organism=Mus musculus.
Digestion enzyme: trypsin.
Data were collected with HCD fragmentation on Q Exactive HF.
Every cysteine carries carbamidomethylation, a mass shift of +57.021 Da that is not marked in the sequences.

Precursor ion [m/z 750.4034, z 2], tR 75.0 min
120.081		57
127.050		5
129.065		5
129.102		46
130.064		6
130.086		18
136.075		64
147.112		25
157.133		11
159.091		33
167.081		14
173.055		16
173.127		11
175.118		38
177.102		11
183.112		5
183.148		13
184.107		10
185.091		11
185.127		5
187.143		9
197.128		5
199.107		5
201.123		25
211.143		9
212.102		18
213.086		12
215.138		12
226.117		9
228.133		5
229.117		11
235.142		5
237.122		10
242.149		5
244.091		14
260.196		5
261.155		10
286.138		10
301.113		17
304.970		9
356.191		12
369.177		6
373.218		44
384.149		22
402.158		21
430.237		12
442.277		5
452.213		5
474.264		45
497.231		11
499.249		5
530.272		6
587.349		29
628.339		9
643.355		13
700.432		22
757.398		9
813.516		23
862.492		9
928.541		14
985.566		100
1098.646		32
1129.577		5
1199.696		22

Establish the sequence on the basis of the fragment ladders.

A precursor at m/z 750.4034 with charge 2+ means a neutral mass of 1498.792 Da.

y-ion series, C-terminus onward, starting at 19.018 (water plus a proton):
y1 175.118: +156.100 = R
y3 373.218: +198.100 = a gap that may be P + T (this step gives no order)
y4 474.264: +101.046 = T
y5 587.349: +113.085 = L/I
y6 700.432: +113.083 = L/I
y7 813.516: +113.084 = L/I
y8 928.541: +115.025 = D
y9 985.566: +57.025 = G
y10 1098.646: +113.080 = L/I
y11 1199.696: +101.050 = T
Interval from the last y ion to the full peptide (MH+): 300.10 = a gap that may be H + Y, or N + W (this step gives no order)

From the N-terminus, the b series, with one proton (1.007) as its origin:
b2 173.055: +172.048 = a gap that may be D + G (this step gives no order)
b3 301.113: +128.058 = Q
b4 402.158: +101.045 = T

So far the sequence reads <gap 172.048>QTLGDLLLT<gap 198.100>R, with masses in place of the unread parts. I and L are not distinguished.

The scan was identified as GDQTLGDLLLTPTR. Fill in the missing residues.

The gap of 172.048 is GD, calculated 172.048.
The gap of 198.100 is PT, calculated 198.100.
Whole peptide: calculated 1498.799 Da, measured 1498.792.

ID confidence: 99%
Explained peaks:
b2	173.055
y1	175.118
int. TL-28	187.143
int. TL-18	197.128
int. TP	199.107
int. DL-28	201.123
int. TL	215.138
int. DL	229.117
int. DQ	244.091
int. LGD	286.138
b3	301.113
y3-17	356.191
y3	373.218
b4-18	384.149
b4	402.158
y4	474.264
b5-18	497.231
y5	587.349
y6	700.432
y7	813.516
y8	928.541
y9	985.566
y10	1098.646
y11	1199.696